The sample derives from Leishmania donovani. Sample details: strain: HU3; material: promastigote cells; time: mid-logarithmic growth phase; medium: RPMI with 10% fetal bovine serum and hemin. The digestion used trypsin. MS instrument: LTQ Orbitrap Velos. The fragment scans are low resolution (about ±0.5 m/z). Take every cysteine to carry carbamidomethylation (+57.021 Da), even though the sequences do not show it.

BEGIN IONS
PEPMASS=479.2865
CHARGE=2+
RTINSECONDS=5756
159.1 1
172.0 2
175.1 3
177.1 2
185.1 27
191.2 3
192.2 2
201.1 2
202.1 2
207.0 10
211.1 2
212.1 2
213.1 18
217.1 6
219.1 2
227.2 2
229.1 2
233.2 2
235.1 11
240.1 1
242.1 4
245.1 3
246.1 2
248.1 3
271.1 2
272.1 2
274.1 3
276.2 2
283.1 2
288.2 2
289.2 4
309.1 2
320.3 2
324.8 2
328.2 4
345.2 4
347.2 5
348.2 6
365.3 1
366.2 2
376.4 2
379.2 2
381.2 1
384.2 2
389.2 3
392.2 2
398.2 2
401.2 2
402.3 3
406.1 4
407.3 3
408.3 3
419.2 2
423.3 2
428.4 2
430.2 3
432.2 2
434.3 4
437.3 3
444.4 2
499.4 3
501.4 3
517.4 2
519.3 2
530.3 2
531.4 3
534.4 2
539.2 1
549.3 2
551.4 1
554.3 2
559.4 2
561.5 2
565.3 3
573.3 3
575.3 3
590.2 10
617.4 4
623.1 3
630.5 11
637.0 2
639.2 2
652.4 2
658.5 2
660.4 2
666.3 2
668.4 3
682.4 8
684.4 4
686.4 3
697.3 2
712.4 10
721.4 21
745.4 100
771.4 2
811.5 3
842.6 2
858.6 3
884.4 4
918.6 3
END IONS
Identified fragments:
246.1 y2 +VK
345.2 y3 +V
573.3 y5 +LD
630.5 y6 +G
745.4 y7 +D
213.1 b2 +VI
712.4 b7
811.5 b8 +V
185.1 a2
684.4 a7
Match: VIDGLDVVK, probability 0.99
Modified residues: none; Error: +4.4 ppm; Backbone bonds with an ion: 6 of 8; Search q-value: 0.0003